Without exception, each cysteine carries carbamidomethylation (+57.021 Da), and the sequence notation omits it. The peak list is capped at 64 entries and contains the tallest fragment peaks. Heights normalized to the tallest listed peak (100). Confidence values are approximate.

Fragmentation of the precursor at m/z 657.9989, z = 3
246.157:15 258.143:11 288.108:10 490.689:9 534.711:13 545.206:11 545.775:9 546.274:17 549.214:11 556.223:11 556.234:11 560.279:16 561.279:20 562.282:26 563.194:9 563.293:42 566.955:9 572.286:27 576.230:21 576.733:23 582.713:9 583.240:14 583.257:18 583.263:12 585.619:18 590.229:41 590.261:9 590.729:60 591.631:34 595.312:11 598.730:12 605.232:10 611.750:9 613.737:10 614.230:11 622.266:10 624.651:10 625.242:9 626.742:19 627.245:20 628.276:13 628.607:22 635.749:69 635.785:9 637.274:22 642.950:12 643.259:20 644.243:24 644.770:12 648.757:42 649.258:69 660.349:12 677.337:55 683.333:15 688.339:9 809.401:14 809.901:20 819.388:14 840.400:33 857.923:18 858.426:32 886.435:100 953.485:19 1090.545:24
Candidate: TVGPNQWVHLYNPQYR, almost certain
Mods: none
Molecular formula: C91H130N26O24
Monoisotopic mass: 1970.9751 Da
Identified fragments: 886.435 y14^2, 677.337 y5, 563.293 y4, 840.400 y6, 858.426 y13^2 iso1, 572.286 y13^3, 1090.545 y8, 809.901 y12^2 iso1, 953.485 y7, 857.923 y13^2, 809.401 y12^2, 595.312 y9^2, 258.143 b3, 545.775 y8^2

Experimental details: Sample source (organism): Acetivibrio thermocellus DSM 2360. Secretome incubated with biotin probe, acetone precipitation, streptavidin magnetic bead capture, on-bead trypsin digestion in TEAB, EvoTip, timsTOF HT LC-MS/MS. Sample conditions: strain: DSM 2360; material: secretome; medium: MTC medium with cellobiose. The digest was prepared with trypsin. For these measurements the instrument was timsTOF HT.